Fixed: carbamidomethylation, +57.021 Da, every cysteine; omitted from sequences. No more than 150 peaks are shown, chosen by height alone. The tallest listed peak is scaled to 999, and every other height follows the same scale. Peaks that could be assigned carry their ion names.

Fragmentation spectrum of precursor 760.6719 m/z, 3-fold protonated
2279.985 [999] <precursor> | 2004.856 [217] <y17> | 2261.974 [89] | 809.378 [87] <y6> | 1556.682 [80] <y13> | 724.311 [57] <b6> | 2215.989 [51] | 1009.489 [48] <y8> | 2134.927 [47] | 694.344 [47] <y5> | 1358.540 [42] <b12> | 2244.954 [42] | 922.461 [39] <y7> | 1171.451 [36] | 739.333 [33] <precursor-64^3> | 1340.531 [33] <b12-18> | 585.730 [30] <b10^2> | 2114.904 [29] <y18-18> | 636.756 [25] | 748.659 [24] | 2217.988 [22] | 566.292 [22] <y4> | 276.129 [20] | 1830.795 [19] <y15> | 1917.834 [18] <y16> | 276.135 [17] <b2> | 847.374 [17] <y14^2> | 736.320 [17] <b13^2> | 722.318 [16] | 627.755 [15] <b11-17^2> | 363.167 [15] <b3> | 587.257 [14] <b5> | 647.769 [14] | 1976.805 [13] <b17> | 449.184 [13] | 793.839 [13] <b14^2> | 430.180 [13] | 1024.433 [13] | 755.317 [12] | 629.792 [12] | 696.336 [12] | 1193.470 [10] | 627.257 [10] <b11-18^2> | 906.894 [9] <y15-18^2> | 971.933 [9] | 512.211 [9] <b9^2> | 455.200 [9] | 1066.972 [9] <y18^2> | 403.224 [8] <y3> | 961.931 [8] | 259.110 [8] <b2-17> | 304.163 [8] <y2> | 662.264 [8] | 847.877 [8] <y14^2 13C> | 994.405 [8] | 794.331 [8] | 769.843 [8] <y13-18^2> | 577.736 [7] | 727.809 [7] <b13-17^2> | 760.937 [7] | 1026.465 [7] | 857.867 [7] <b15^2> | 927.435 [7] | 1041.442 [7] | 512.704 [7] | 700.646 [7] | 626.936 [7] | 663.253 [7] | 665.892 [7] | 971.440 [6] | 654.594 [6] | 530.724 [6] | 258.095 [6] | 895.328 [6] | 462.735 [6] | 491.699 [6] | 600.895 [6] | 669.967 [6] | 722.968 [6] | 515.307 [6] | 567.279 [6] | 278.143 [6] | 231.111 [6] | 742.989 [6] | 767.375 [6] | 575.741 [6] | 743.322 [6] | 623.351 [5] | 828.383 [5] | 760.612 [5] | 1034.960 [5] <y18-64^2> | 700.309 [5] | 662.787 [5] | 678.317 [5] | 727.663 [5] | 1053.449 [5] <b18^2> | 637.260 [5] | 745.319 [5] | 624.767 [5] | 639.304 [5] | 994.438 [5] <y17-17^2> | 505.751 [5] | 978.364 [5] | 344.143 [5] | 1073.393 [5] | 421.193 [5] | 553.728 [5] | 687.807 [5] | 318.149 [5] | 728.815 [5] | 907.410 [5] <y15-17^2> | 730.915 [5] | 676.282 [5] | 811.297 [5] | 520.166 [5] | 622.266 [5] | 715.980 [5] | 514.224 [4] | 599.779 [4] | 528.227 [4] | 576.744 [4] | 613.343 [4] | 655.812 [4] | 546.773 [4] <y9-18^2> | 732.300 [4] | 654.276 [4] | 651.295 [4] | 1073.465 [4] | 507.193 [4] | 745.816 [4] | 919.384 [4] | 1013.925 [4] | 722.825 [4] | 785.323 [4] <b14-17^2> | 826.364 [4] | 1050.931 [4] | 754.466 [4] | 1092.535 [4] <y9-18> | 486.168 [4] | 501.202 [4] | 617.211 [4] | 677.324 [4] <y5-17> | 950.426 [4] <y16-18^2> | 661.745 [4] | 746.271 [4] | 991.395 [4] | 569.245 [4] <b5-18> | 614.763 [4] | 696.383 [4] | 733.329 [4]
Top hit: FQSSHHPSDM(ox)TSLDQYVER (99%)
PTMs: oxidation on M10 | Formula: C96H142N28O35S | Calculated monoisotopic mass: 2278.9913 Da | Mass error: +1.1 ppm | Intensity explained: 69% | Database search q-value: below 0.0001 | Protein match: Endoplasmin (HSP90B1, Q95M18) | Residues: 512-530 | Observed mass: 2278.994 Da | Order taken from the database: P7-D9

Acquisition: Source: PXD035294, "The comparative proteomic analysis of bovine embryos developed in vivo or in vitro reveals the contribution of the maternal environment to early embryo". The sample is from Bos taurus. Conditions of this sample: material: pool of 4 embryos; time: 8-12 cell stage. Digested with trypsin. The peptides were measured on timsTOF.